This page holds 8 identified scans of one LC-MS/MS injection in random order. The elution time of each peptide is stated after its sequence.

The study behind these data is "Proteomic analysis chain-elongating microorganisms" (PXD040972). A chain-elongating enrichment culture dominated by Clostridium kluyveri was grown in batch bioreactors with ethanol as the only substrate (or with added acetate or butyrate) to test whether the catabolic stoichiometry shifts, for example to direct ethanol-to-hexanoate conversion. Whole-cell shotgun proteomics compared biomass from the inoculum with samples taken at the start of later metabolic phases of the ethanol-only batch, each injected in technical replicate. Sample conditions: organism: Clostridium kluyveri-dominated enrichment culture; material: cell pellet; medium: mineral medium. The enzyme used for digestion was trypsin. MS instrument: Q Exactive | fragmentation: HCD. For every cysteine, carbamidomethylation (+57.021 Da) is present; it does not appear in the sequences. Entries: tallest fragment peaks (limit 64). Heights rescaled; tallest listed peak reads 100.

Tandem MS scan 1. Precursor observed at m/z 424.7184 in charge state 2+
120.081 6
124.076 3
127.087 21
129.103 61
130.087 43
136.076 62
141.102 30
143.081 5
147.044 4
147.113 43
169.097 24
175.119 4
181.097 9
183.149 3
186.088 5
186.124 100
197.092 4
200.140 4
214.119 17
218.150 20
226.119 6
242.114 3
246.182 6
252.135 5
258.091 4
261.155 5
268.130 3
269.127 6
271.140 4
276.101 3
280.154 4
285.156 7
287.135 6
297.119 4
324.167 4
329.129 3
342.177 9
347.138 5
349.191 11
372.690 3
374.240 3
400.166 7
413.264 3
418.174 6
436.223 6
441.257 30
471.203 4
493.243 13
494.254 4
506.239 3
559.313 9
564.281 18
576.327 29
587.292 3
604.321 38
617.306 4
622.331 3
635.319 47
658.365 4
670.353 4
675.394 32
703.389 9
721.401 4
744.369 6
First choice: NVAAGSMAK
Match confidence: 0.99
Other possibilities: n/a
Assigned peaks:
* 129.10 = y1-H2O+
* 130.09 = y1-NH3+
* 147.11 = y1+
* 186.12 = a2+
* 197.09 = b2-NH3+
* 200.14 = y2-H2O+
* 214.12 = b2+
* 218.15 = y2+
* 258.09 = internal GSM-H2O
* 268.13 = b3-NH3+
* 276.10 = internal GSM
* 285.16 = b3+
* 287.14 = internal AAGS
* 347.14 = internal AGSM
* 349.19 = y3+
* 436.22 = y4+
* 493.24 = y5+
* 564.28 = y6+
* 617.31 = y7-H2O+
* 635.32 = y7+
Retention time: 7.1 min

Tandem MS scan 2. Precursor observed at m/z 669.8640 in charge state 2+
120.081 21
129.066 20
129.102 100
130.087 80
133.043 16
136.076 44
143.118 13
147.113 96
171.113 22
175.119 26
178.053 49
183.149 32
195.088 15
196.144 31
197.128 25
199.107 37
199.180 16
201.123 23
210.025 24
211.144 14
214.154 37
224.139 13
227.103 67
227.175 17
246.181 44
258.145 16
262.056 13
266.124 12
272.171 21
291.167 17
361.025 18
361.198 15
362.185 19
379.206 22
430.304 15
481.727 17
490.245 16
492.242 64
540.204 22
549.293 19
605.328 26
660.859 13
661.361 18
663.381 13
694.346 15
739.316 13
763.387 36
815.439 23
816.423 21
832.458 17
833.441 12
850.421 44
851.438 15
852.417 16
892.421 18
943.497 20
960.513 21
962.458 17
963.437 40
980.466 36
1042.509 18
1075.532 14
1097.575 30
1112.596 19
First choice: QIHQCIEALVK
Match confidence: 0.99
Other possibilities: n/a
Assigned peaks:
* 129.10 = y1-H2O+
* 130.09 = y1-NH3+
* 133.04 = imm. C(cam)
* 147.11 = y1+
* 214.15 = a2+
* 224.14 = b2-H2O+
* 246.18 = y2+
* 361.20 = b3-H2O+
* 362.19 = b3-NH3+
* 379.21 = b3+
* 430.30 = y4+
* 481.73 = b8-H2O++
* 490.25 = b4-NH3+
* 549.29 = y9++
* 660.86 = precursor-H2O++
* 661.36 = precursor-NH3++
* 815.44 = y7-NH3+
* 832.46 = y7+
* 943.50 = y8-NH3+
* 960.51 = y8+
* 962.46 = b8-H2O+
* 963.44 = b8-NH3+
* 980.47 = b8+
* 1075.53 = b9-H2O+
* 1097.58 = y9+
Retention time: 49.8 min

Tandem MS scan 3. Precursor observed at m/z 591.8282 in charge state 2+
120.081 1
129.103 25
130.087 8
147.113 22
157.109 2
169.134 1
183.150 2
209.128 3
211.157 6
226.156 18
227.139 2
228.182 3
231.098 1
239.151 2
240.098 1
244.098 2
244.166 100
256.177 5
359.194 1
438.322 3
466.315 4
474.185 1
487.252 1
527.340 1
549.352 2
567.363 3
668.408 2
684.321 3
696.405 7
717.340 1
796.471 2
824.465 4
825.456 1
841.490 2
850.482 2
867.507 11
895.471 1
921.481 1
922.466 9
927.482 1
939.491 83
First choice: RVPITEQDPK
Match confidence: 0.99
Other possibilities: n/a
Assigned peaks:
* 129.10 = y1-H2O+
* 130.09 = y1-NH3+
* 147.11 = y1+
* 226.16 = y2-H2O+
* 227.14 = y2-NH3+
* 228.18 = a2+
* 231.10 = internal TE
* 239.15 = b2-NH3+
* 244.17 = y2+
* 256.18 = b2+
* 359.19 = y3+
* 438.32 = a4+
* 466.32 = b4+
* 474.19 = internal TEQD
* 487.25 = y4+
* 549.35 = b5-H2O+
* 567.36 = b5+
* 668.41 = a6+
* 684.32 = internal PITEQD
* 696.41 = b6+
* 717.34 = y6+
* 796.47 = a7+
* 824.47 = b7+
* 921.48 = b8-H2O+
* 922.47 = b8-NH3+
* 927.48 = y8+
* 939.49 = b8+
Retention time: 14.4 min

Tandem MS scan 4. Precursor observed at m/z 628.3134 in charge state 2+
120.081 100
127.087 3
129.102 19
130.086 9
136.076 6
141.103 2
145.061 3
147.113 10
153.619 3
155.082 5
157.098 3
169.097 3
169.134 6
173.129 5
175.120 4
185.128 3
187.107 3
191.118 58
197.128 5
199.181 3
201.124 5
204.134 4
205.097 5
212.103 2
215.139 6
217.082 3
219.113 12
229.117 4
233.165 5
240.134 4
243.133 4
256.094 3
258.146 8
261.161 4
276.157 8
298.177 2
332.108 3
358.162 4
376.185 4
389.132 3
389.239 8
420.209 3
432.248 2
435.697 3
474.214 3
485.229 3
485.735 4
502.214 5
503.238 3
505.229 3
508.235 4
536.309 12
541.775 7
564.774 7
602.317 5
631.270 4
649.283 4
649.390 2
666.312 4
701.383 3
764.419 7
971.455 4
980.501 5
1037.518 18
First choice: AFGSEDIFIEK
Match confidence: 0.99
Other possibilities: n/a
Assigned peaks:
* 120.08 = imm. F
* 129.10 = y1-H2O+
* 130.09 = y1-NH3+
* 145.06 = internal GS
* 147.11 = y1+
* 191.12 = a2+
* 201.12 = internal DI-CO
* 205.10 = internal FG
* 215.14 = internal IE-CO
* 217.08 = internal SE
* 219.11 = b2+
* 229.12 = internal DI
* 233.17 = internal IF-CO
* 243.13 = internal IE
* 258.15 = y2-H2O+
* 261.16 = internal IF
* 276.16 = y2+
* 332.11 = internal SED
* 358.16 = internal EDI
* 376.19 = internal DIF
* 389.13 = internal GSED
* 389.24 = y3+
* 505.23 = internal EDIF
* 536.31 = y4+
* 649.39 = y5+
* 764.42 = y6+
* 980.50 = y8+
* 1037.52 = y9+
Retention time: 83.7 min

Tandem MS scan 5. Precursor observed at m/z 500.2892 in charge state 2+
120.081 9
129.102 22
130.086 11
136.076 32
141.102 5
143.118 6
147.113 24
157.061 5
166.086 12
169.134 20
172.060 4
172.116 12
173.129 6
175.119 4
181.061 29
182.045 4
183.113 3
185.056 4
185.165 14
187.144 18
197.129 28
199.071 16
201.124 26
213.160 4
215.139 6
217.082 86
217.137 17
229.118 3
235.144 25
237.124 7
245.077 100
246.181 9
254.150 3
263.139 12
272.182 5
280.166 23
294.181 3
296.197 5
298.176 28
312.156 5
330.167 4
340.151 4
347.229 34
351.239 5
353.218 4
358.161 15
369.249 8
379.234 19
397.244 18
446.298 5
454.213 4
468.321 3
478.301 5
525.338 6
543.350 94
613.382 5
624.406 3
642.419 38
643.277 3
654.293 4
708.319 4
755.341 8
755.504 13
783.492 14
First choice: DEIVPVTVK
Match confidence: 0.99
Other possibilities: n/a
Assigned peaks:
* 129.10 = y1-H2O+
* 130.09 = y1-NH3+
* 147.11 = y1+
* 169.13 = internal VP-CO
* 173.13 = internal VT-CO
* 183.11 = internal VT-H2O
* 185.17 = internal IV-CO
* 197.13 = internal VP
* 201.12 = internal VT
* 213.16 = internal IV
* 215.14 = y4-NH3++
* 217.08 = a2+
* 245.08 = b2+
* 246.18 = y2+
* 272.18 = y5++
* 280.17 = internal PVT-H2O
* 296.20 = internal VPV
* 298.18 = internal PVT
* 330.17 = a3+
* 340.15 = b3-H2O+
* 347.23 = y3+
* 358.16 = b3+
* 369.25 = y7-H2O++
* 397.24 = internal VPVT
* 446.30 = y4+
* 525.34 = y5-H2O+
* 543.35 = y5+
* 624.41 = y6-H2O+
* 642.42 = y6+
* 755.50 = y7+
Retention time: 48.7 min

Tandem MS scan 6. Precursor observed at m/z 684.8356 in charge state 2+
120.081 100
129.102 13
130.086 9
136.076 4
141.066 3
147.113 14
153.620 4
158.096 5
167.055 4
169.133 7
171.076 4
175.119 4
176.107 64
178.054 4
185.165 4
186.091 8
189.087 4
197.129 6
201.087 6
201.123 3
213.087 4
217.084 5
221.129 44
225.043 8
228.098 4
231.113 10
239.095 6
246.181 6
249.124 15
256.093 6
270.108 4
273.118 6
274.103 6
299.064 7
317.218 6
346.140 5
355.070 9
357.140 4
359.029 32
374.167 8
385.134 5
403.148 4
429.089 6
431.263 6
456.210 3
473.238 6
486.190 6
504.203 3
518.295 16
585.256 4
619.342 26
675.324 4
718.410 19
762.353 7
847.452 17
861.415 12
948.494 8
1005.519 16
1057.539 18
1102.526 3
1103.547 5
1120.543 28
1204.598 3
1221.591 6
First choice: FTDGTEVTSNAVK
Match confidence: 0.99
Other possibilities: n/a
Assigned peaks:
* 120.08 = imm. F
* 129.10 = y1-H2O+
* 130.09 = y1-NH3+
* 147.11 = y1+
* 171.08 = internal TS-H2O
* 189.09 = internal TS
* 201.12 = internal VT
* 217.08 = internal TD
* 221.13 = a2+
* 231.11 = b2-H2O+
* 246.18 = y2+
* 249.12 = b2+
* 256.09 = internal TDG-H2O
* 273.12 = internal SNA
* 274.10 = internal TDG
* 317.22 = y3+
* 346.14 = b3-H2O+
* 374.17 = internal TSNA
* 403.15 = internal DGTE
* 431.26 = y4+
* 504.20 = b5-H2O+
* 518.30 = y5+
* 619.34 = y6+
* 718.41 = y7+
* 847.45 = y8+
* 948.49 = y9+
* 1005.52 = y10+
* 1102.53 = y11-H2O+
* 1120.54 = y11+
* 1221.59 = y12+
Retention time: 38.1 min

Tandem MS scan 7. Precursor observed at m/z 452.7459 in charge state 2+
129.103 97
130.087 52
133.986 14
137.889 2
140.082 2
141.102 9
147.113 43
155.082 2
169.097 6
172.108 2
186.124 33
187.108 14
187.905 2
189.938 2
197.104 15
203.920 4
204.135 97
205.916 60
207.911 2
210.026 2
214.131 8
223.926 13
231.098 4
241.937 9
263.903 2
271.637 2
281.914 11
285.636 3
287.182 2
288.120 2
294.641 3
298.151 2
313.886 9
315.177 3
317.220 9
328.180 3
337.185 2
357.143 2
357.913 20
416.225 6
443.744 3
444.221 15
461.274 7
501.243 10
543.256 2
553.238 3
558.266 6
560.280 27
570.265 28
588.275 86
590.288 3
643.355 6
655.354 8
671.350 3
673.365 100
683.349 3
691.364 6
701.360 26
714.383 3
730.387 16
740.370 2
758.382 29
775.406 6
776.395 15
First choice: GRTEGSIGK
Match confidence: 0.99
Other possibilities: n/a
Assigned peaks:
* 129.10 = y1-H2O+
* 130.09 = y1-NH3+
* 147.11 = y1+
* 186.12 = y2-H2O+
* 187.11 = y2-NH3+
* 197.10 = b2-NH3+
* 204.14 = y2+
* 214.13 = b2+
* 231.10 = internal TE
* 285.64 = b6-H2O++
* 287.18 = a3+
* 288.12 = internal TEG
* 294.64 = b6++
* 298.15 = b3-NH3+
* 315.18 = b3+
* 317.22 = y3+
* 416.23 = a4+
* 443.74 = precursor-H2O++
* 444.22 = b4+
* 461.27 = y5+
* 501.24 = b5+
* 560.28 = a6+
* 570.27 = b6-H2O+
* 588.28 = b6+
* 673.37 = a7+
* 683.35 = b7-H2O+
* 691.36 = y7+
* 701.36 = b7+
* 730.39 = a8+
* 740.37 = b8-H2O+
* 758.38 = b8+
Retention time: 1.5 min

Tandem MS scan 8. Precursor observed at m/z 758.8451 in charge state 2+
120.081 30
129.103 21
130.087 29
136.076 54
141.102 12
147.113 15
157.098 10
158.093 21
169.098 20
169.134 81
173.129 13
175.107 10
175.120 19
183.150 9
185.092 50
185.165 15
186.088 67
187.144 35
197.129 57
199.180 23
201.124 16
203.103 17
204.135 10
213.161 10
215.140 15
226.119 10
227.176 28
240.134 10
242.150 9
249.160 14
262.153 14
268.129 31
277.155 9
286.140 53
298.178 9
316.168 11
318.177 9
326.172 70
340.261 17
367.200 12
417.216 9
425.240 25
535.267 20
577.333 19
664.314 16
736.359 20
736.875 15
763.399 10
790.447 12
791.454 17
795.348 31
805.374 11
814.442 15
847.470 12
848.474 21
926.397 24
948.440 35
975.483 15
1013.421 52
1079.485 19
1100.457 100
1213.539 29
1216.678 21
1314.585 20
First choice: TTTLSSMMECLSR
Match confidence: 0.99
Other possibilities: n/a
Assigned peaks:
* 158.09 = y1-NH3+
* 175.11 = a2+
* 175.12 = y1+
* 185.09 = b2-H2O+
* 203.10 = b2+
* 262.15 = y2+
* 286.14 = b3-H2O+
* 535.27 = y4+
* 664.31 = y5+
* 795.35 = y6+
* 926.40 = y7+
* 1013.42 = y8+
* 1100.46 = y9+
* 1213.54 = y10+
* 1314.59 = y11+
Retention time: 100.1 min